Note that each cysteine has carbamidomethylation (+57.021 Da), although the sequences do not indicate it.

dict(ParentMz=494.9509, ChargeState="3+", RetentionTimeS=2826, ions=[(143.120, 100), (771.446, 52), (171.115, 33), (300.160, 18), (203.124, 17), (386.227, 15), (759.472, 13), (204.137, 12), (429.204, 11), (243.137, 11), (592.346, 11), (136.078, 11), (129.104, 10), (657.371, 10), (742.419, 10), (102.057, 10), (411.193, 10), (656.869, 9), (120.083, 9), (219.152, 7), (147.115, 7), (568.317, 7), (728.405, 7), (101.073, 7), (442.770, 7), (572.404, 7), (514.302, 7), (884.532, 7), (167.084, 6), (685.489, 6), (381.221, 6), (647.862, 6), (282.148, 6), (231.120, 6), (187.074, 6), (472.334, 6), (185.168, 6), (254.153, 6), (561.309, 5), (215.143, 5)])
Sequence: GIEGLEIPLKNDGK (0.99)
PTMs: none
Formula: C65H111N17O22
Calculated mass: 1481.8090 Da
Intensity explained: 71%
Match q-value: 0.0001
Source protein: ATP-dependent helicase/deoxyribonuclease subunit B (addB, A0AAW8RCI4)
Identified fragments: y1 = 147.115, y2 = 204.137, y5 = 561.309, y7 = 771.446, y7^2+ = 386.227, y8 = 884.532, y8^2+ = 442.770, y11^2+ = 592.346, y12^2+ = 656.869, b2 = 171.115, b3 = 300.160, y1-H2O = 129.104, y6-NH3 = 657.371, y12-H2O^2+ = 647.862, b3-H2O = 282.148, a2 = 143.120, internal-EG = 187.074, internal-IE-CO = 215.143, internal-IE = 243.137, internal-EGLE = 429.204, internal-PLKND = 568.317, E immonium = 102.057

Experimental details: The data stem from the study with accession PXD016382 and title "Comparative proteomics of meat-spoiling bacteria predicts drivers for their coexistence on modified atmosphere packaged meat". The sample: material: bacterial cells; medium: meat simulation medium; time: exponential growth phase. The digesting enzyme was trypsin. Spectra were recorded on Q Exactive HF-X using HCD fragmentation.